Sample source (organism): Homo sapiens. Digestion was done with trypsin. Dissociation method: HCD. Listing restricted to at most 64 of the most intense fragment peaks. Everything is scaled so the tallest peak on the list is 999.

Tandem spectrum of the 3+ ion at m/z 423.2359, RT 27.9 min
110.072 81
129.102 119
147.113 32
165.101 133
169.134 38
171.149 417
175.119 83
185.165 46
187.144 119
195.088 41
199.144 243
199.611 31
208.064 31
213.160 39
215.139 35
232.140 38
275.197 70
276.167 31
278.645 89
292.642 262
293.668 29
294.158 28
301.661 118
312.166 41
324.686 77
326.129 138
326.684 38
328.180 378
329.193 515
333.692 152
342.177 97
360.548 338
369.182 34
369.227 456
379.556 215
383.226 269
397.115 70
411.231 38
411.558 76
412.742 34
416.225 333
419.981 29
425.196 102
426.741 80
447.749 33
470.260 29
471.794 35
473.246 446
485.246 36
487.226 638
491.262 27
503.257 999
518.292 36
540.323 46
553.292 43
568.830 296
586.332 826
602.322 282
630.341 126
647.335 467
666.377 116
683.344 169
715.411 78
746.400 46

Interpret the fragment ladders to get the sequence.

From precursor m/z 423.2359 and charge 3+, the neutral mass comes to 1266.686 Da.

y series read C-terminus first; origin at water plus a proton (19.018):
y1 175.119: +156.101 = R
y2 232.140: +57.021 = G
y3 329.193: +97.053 = P
y4 416.225: +87.032 = S
y5 503.257: +87.032 = S
y6 602.322: +99.065 = V
y7 715.411: +113.089 = L/I
Taking the last y ion from MH+ leaves 552.28 = a stretch of undetermined residues

b ladder from the N-terminus, baseline proton = 1.007:
b? 326.129: +325.122 = a stretch of undetermined residues
b? 425.196: +99.067 = V
b? 553.292: +128.096 = K
b? 666.377: +113.085 = L/I

Together the steps give (325.122 Da)VKLVSSPGR, with each open stretch written as its mass. L = Leu or Ile.

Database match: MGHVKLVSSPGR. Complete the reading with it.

The gap of 325.122 is MGH, calculated 325.121.
The whole peptide comes to 1266.687 Da, against 1266.686 measured.

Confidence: firm, 99%
Peak labels: H immonium at 110.072, y3(2+) at 165.101, y1 at 175.119, y4-H2O(2+) at 199.611, y2 at 232.140, GHV internal at 294.158, y6(2+) at 301.661, y3-NH3 at 312.166, b6-H2O(2+) at 324.686, b3 at 326.129, y3 at 329.193, b6(2+) at 333.692, y10(3+) at 360.548, y11(3+) at 379.556, b7(2+) at 383.226, y4 at 416.225, b4 at 425.196, b8(2+) at 426.741, b9(2+) at 470.260, y9(2+) at 471.794, y5-H2O at 485.246, y5 at 503.257, y10(2+) at 540.323, b5 at 553.292, y11(2+) at 568.830, y6 at 602.322, b6 at 666.377, y7 at 715.411